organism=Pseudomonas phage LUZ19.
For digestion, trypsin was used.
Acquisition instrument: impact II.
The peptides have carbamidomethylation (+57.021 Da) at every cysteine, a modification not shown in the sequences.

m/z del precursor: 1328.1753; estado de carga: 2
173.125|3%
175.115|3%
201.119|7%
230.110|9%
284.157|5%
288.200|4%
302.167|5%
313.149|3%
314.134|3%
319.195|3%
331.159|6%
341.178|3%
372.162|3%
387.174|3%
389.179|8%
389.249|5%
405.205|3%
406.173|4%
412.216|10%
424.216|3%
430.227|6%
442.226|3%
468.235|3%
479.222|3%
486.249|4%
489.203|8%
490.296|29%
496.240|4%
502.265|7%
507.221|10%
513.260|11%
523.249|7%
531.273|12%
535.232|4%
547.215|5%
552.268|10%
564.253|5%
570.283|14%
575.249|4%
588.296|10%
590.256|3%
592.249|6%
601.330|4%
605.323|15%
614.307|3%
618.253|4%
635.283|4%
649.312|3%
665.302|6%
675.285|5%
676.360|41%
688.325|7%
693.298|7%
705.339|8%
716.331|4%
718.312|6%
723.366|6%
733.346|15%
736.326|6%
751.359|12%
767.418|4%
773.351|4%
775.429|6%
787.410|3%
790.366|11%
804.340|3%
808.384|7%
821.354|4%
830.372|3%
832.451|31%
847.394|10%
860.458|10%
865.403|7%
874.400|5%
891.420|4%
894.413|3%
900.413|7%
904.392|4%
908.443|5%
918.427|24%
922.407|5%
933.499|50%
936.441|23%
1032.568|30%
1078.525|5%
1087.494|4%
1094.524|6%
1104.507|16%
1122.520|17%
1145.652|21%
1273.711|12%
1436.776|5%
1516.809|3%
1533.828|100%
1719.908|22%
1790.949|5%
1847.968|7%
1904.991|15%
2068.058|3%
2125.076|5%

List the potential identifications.
SLTQTGYGGAWPYQLVTGVADTTLR
Assignment confidence: very high, 99%

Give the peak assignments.
284.16 → b3-H2O
288.20 → y2
302.17 → b3
313.15 → internal TQT-H2O
331.16 → internal TQT
389.18 → internal PYQ
389.25 → y3
412.22 → b4-H2O
430.23 → b4
490.30 → y4
502.27 → internal PYQL
513.26 → b5-H2O
531.27 → b5
570.28 → b6-H2O
588.30 → b6
601.33 → internal PYQLV
605.32 → y5
676.36 → y6
723.37 → a7
733.35 → b7-H2O
751.36 → b7
767.42 → y14^2+
775.43 → y7
790.37 → b8-H2O
808.38 → b8
832.45 → y8
847.39 → b9-H2O
860.46 → y15^2+
865.40 → b9
908.44 → a10
918.43 → b10-H2O
933.50 → y9
936.44 → b10
1032.57 → y10
1094.52 → a11
1104.51 → b11-H2O
1122.52 → b11
1145.65 → y11
1273.71 → y12
1436.78 → y13
1516.81 → y14-NH3
1533.83 → y14
1719.91 → y15
1790.95 → y16
1847.97 → y17
1904.99 → y18
2068.06 → y19
2125.08 → y20

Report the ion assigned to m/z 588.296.
That peak, m/z 588.296, is b6: the first 6 residues (SLTQTG), charge 1+.

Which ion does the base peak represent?
m/z 1533.828 is y14: the last 14 residues (PYQLVTGVADTTLR), charge 1+.

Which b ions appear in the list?
b3, b4, b5, b6, b7, b8, b9, b10 and b11.